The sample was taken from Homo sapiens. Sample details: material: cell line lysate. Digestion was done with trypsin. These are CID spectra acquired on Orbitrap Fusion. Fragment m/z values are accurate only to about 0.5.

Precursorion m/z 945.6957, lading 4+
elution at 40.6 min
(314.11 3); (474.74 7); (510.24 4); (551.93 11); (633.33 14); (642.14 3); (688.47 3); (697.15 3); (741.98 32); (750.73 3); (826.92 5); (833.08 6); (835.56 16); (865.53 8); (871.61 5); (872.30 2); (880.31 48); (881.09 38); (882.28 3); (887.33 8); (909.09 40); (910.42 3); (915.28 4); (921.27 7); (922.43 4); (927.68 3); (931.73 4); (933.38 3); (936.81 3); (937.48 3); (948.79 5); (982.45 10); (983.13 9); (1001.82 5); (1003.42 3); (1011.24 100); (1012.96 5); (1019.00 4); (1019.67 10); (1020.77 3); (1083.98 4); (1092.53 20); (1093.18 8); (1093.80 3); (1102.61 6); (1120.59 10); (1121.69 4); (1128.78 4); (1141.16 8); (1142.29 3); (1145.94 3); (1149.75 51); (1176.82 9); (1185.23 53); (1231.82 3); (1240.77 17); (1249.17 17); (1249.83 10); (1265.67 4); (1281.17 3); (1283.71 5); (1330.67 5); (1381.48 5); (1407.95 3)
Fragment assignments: {"1011.24": "y20^2", "1185.23": "y23^2", "1149.75": "y22^2", "909.09": "y18^2", "741.98": "b11^2", "1092.53": "y21^2", "1249.17": "y24^2", "835.56": "b5", "1019.67": "b7", "1120.59": "b8", "865.53": "y17^2", "1102.61": "b8-H2O", "948.79": "b6", "1381.48": "y26^2", "1283.71": "b9", "1330.67": "y25^2", "1121.69": "b8 iso1", "1265.67": "b9-H2O", "688.47": "b4", "1020.77": "b7 iso1"}
Best candidate: [+229.1629]-ITEDFIATYQANYGFSNDGASSSTANVEDVHAR
Conf.: 0.90
Lower-ranked matches: none
Formula: C160[13C]4H244N43[15N]O59 | Calculated mass: 3778.7550 Da | Error: -0.3 ppm | Explained intensity: 56% | Backbone bonds with an ion: 12 of 32 | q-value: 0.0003 | From protein: 17S U2 SnRNP complex component HTATSF1 (HTATSF1, O43719) | Position in protein: 63-95 | Observed mass: 3778.754 Da